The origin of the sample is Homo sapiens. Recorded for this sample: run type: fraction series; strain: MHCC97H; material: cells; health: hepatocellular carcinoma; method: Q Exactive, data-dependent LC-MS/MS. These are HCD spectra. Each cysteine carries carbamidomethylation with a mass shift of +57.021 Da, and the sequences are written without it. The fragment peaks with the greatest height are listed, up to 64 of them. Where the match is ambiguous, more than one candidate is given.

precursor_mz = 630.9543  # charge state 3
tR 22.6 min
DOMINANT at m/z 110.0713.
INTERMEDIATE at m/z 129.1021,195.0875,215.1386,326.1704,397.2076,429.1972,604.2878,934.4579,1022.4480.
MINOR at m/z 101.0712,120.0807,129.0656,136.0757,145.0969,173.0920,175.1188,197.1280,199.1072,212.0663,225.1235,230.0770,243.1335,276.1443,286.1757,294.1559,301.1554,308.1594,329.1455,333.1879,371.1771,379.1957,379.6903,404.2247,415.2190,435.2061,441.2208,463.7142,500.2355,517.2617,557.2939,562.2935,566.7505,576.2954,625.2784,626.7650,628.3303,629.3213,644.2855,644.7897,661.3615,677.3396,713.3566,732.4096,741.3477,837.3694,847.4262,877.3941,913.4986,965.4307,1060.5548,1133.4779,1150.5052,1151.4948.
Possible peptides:
* HGVFYHQGQCCIAASR, 99%
Modifications: only the fixed ones; Formula: C80H119N27O23S2; Theoretical neutral mass: 1889.8414 Da; Error: -0.2 ppm; Backbone bonds with an ion: 13 of 15; Protein: Aldehyde dehydrogenase 1A1 (ALDH1A1, P00352); Position in protein: 293-308; Protein's organism: Homo sapiens
Assigned peaks:
imm. Q 101.0712
imm. H 110.0713
imm. F 120.0807
imm. Y 136.0757
y1 175.1188
b2 195.0875
b3-H2O 276.1443
b3 294.1559
y3 333.1879
b6(2+) 371.1771
y4 404.2247
b7(2+) 435.2061
b4 441.2208
b8(2+) 463.7142
y10-H2O(2+) 566.7505
a5 576.2954
b5 604.2878
prec-NH3(3+) 625.2784
y11(2+) 644.2855
y11(2+) 13C 644.7897
y6 677.3396
b6 741.3477
y7 837.3694
y15(2+) 877.3941
y8 965.4307
y9 1022.4480
y10-NH3 1133.4779
y10 1150.5052